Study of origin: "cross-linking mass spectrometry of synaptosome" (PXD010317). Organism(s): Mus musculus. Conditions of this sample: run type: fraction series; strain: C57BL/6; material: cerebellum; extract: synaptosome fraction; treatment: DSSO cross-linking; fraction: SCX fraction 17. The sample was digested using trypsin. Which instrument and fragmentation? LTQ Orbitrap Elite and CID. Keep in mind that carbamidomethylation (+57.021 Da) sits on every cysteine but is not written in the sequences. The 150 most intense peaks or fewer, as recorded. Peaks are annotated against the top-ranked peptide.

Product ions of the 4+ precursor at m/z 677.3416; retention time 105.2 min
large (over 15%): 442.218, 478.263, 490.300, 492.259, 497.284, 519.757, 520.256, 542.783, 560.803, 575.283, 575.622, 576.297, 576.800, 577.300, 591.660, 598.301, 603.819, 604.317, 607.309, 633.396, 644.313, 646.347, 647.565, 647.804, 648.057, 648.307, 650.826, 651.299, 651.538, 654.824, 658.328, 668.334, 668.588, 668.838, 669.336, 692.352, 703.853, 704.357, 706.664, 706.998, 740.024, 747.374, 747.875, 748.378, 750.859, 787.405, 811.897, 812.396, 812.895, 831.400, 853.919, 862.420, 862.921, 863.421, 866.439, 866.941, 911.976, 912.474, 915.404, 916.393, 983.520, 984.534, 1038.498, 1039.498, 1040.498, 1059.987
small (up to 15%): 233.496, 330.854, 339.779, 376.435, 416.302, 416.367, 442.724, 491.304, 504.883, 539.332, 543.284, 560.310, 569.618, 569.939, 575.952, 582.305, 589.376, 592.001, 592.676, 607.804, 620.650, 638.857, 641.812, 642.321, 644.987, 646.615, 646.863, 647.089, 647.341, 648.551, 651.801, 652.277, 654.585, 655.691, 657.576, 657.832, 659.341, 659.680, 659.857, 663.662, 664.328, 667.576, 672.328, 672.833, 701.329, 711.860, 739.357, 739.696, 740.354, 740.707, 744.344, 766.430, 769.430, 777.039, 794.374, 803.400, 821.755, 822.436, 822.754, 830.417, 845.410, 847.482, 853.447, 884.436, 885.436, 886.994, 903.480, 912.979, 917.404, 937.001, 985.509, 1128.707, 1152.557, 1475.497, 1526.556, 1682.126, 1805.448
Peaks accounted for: 490.300 y4 | 589.376 y5 +V | 560.310 y9²⁺ | 603.819 y10²⁺ +S | 668.334 y11²⁺ +E | 703.853 y12²⁺ +A | 747.374 y13²⁺ +S | 811.897 y14²⁺ +E | 862.420 y15²⁺ +T | 575.283 y15³⁺ | 769.430 b6 | 884.436 b7 +D | 983.520 b8 +V | 492.259 b8²⁺ | 542.783 b9²⁺ +T | 607.309 b10²⁺ +E | 650.826 b11²⁺ +S | 750.859 b13²⁺ +AE | 794.374 b14²⁺ +S | 663.662 b17³⁺ +MNR | 706.664 b18³⁺ +E | 659.341 y11-H2O²⁺ | 853.919 y15-NH3²⁺ | 866.439 b7-H2O | 598.301 b10-H2O²⁺ | 641.812 b11-H2O²⁺ | 642.321 b11-NH3²⁺ | 672.833 precursor-H2O⁴⁺ | 491.304 y4 M+1 | 543.284 b9²⁺ M+1 | 575.622 y15³⁺ M+1 | 575.952 y15³⁺ M+2 | 604.317 y10²⁺ M+1 | 668.838 y11²⁺ M+1 | 669.336 y11²⁺ M+2 | 704.357 y12²⁺ M+1 | 706.998 b18³⁺ M+1 | 747.875 y13²⁺ M+1 | 748.378 y13²⁺ M+2 | 812.396 y14²⁺ M+1 | 812.895 y14²⁺ M+2 | 862.921 y15²⁺ M+1 | 863.421 y15²⁺ M+2 | 885.436 b7 M+1
Putative peptide: LQRELEDVTESAESMNREVTTLR (0.99)
Elemental formula: C110H188N34O43S | Calculated monoisotopic mass: 2705.3290 Da | Share of listed intensity explained: 46% | Backbone bonds with an ion: 12 of 22 | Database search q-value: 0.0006 | Protein match: Myosin-14 (Myh14, Q6URW6) | Protein positions: 1924-1946 | Order not fixed by the main ion series: L1-E6, M15-R17, T20-R23